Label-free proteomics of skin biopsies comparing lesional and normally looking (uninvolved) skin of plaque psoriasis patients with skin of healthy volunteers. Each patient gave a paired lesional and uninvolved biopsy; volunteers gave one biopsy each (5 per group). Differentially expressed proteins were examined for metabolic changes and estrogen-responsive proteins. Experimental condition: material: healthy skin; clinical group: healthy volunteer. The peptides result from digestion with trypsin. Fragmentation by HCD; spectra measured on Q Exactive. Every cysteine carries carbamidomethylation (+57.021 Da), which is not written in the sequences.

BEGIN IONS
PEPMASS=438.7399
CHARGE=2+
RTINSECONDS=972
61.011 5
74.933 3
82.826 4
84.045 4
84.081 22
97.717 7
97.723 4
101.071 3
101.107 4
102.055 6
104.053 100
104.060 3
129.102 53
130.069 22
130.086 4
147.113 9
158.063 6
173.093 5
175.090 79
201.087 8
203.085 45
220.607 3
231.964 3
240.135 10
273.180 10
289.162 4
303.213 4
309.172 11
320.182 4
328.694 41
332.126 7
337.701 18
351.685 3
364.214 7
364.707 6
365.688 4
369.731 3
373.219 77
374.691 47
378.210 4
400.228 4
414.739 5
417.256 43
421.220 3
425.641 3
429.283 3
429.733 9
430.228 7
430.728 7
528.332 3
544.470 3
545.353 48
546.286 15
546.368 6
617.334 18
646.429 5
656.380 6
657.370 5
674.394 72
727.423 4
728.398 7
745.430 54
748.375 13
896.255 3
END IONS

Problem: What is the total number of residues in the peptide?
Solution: The peptide is 7 residues long.

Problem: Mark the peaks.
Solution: 84.045: imm(E-H2O) | 84.081: imm(K-NH3) | 101.107: imm(K) | 102.055: imm(E) | 104.053: imm(M) | 129.102: y1-H2O | 130.086: y1-NH3 | 147.113: y1 | 173.093: int(AE-CO) | 175.090: a2 | 201.087: int(AE) | 203.085: b2 | 273.180: y4^2 | 303.213: y2 | 328.694: y5-H2O^2 | 332.126: b3 | 337.701: y5^2 | 364.214: y6-H2O^2 | 364.707: y6-NH3^2 | 365.688: b6^2 | 373.219: y6^2 | 400.228: y3-NH3 | 417.256: y3 | 429.733: precursor-H2O^2 | 430.228: precursor-NH3^2 | 430.728: precursor-NH3^2 isotope | 545.353: y4 | 656.380: y5-H2O | 657.370: y5-NH3 | 674.394: y5 | 727.423: y6-H2O | 728.398: y6-NH3 | 745.430: y6

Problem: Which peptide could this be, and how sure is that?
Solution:
1. MAEKNRK - firm

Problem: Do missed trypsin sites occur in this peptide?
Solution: The count is 2, after K4 and R6.

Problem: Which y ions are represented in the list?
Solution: y1, y2, y3, y4, y5 and y6.

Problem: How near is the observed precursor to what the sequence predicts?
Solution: Theory gives m/z 438.7396; the error is then +0.6 ppm.

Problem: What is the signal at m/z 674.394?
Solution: m/z 674.394 is labelled y5, which refers to the last 5 residues (EKNRK), charge 1+.